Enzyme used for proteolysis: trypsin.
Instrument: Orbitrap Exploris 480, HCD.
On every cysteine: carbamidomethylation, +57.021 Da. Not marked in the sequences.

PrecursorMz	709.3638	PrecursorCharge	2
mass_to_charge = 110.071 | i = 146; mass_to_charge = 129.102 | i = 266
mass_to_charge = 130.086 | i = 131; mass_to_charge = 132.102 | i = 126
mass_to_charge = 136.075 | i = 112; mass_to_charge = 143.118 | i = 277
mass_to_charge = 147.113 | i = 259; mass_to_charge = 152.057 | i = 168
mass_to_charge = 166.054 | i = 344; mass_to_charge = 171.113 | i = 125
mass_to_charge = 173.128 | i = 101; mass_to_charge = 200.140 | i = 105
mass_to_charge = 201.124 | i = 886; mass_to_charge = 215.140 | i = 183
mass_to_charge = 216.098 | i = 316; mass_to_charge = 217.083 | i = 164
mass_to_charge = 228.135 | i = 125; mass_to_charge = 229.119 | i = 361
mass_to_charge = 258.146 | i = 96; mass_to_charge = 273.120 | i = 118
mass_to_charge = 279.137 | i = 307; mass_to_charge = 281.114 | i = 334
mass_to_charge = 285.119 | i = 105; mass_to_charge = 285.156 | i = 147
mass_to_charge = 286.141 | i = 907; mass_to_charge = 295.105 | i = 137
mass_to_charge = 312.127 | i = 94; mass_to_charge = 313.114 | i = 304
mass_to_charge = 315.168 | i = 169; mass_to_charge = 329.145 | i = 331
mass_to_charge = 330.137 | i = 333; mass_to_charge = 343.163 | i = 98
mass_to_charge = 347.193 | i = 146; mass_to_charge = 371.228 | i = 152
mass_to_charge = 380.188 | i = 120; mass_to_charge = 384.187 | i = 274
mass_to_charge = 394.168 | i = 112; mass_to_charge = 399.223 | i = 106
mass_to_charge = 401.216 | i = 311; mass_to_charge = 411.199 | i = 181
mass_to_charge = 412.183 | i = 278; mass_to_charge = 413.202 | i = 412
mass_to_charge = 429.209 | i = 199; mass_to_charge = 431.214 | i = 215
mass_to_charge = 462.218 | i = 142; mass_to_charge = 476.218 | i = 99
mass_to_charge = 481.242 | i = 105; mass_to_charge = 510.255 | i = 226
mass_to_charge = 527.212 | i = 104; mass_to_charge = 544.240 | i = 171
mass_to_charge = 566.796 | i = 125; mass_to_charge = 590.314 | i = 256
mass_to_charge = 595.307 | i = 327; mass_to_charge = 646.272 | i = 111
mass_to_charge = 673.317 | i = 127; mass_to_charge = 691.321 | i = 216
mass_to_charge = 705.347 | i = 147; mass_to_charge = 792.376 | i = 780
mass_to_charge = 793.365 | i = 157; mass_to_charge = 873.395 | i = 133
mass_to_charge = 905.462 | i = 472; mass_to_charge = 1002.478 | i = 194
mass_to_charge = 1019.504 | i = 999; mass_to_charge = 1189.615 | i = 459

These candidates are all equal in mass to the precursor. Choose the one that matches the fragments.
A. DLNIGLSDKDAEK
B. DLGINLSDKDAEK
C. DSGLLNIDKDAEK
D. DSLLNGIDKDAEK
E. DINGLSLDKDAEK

DLGINLSDKDAEK, choice B. b and y ions that find a matching peak: 11 for A, 15 for B, 5 for C, 5 for D and 10 for E.

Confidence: near certain, 99%
Annotation:
ion	m/z
y1-H2O	129.10
y1-NH3	130.09
int(LG-CO)	143.12
y1	147.11
int(LG)	171.11
int(IN-CO)	200.14
a2	201.12
int(IN)	228.14
b2	229.12
a3	258.15
int(GIN)	285.16
b3	286.14
int(NLS)	315.17
y3	347.19
a4	371.23
b4	399.22
y4	462.22
y9 2+	510.26
y10 2+	566.80
y5	590.31
y11 2+	595.31
y6	705.35
y7	792.38
y8	905.46
y9-NH3	1002.48
y9	1019.50
y11	1189.62